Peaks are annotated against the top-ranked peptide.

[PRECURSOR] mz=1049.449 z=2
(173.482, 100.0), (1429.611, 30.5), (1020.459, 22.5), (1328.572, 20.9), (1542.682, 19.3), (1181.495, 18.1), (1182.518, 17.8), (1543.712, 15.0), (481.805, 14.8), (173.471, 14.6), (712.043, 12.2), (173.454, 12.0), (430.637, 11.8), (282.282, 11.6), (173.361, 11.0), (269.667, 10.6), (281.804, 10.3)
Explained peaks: y9 (1020.459) | y10 (1181.495) | y11 (1328.572) | y12 (1429.611) | y13 (1542.682)
Best candidate: DGYGYLTFC[+58.0055]PTNLGTTC[+58.0055]R
Confidence: 90%
Modified residues: carboxymethylation on C9 and carboxymethylation on C17
Calculated monoisotopic mass: 2096.8819 Da
Bonds covered: 5 of 17
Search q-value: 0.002

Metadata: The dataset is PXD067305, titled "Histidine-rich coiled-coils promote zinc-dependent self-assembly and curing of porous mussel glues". The analysed material came from Mytilus edulis. The enzyme used for digestion was trypsin. Data acquired on Orbitrap Fusion.